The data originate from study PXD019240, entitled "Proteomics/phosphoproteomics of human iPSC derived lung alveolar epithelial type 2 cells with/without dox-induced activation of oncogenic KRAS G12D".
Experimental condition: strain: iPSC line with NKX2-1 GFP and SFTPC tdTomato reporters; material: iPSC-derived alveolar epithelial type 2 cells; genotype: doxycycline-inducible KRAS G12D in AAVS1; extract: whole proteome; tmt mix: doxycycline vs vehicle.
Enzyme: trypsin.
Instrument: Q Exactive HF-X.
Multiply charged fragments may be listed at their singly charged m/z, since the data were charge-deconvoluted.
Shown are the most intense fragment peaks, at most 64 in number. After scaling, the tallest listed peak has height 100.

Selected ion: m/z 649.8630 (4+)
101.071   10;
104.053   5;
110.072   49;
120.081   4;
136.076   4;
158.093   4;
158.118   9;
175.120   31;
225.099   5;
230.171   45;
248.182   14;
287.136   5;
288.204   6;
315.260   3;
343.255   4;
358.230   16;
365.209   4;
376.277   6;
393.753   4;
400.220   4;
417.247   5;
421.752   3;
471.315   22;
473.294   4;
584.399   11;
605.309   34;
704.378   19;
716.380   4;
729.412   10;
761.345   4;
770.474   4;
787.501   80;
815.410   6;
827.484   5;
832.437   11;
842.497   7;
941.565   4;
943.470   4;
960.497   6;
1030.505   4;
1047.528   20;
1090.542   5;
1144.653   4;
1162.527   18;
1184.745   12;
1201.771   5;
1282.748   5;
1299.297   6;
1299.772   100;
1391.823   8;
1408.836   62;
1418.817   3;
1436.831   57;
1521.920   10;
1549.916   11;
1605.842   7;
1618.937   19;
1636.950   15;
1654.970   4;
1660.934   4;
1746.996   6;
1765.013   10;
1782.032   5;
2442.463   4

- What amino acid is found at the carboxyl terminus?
  The residue is arginine (R).

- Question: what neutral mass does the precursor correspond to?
  The neutral mass is 2595.423 Da, from (m/z − 1.00728) × 4.

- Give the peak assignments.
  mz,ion
175.120,y1
417.247,y3
605.309,y5
704.378,y6
832.437,y7
960.497,y8
1047.528,y9
358.230,b1
471.315,b2
584.399,b3
827.484,b5
1184.745,b6
1299.772,b7
1436.831,b8
1549.916,b9
1636.950,b10
1765.013,b11
158.093,y1-NH3
287.136,y2-NH3
400.220,y3-NH3
815.410,y7-NH3
943.470,y8-NH3
1030.505,y9-NH3
1282.748,b7-NH3
1418.817,b8-H2O
1618.937,b10-H2O
1746.996,b11-H2O
1408.836,a8
1521.920,a9
473.294,internal DK(+229.16)
716.380,internal QDK(+229.16)D
101.071,Q immonium
104.053,M immonium
110.072,H immonium
230.171,whole tag

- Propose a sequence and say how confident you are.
  (+229.16)-QLIQDK(+229.16)DHLSQQVGMLER (confidence 0.99)